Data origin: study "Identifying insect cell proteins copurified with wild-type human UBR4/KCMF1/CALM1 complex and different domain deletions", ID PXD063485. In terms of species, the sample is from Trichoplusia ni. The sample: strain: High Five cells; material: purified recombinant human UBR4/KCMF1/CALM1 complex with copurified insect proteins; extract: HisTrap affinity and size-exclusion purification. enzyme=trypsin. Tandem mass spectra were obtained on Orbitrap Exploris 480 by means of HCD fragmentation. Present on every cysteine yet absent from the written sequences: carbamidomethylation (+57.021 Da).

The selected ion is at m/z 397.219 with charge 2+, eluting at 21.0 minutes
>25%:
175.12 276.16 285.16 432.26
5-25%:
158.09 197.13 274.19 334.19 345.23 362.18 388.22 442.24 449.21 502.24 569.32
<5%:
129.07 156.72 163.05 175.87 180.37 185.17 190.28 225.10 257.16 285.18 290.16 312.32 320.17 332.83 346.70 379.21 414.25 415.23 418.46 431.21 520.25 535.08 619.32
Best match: [-17.0265]-QLHSAVR, probability 99%
Modified residues: cyclisation to pyroglutamate on the N-terminus; Calculated monoisotopic mass: 792.4242 Da; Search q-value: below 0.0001; Organism: Trichoplusia ni; Neutral mass: 792.423 Da; Order taken from the database: Q1-L2
Fragment matches:
* 158.09 = y1-NH3
* 175.12 = y1
* 197.13 = a2
* 225.10 = internal-HS
* 257.16 = y2-NH3
* 274.19 = y2
* 276.16 = y5-H2O++
* 285.16 = y5++
* 334.19 = a3
* 345.23 = y3
* 362.18 = b3
* 388.22 = p-H2O++
* 414.25 = y4-H2O
* 415.23 = y4-NH3
* 431.21 = b4-H2O
* 432.26 = y4
* 449.21 = b4
* 502.24 = b5-H2O
* 520.25 = b5
* 569.32 = y5
* 619.32 = b6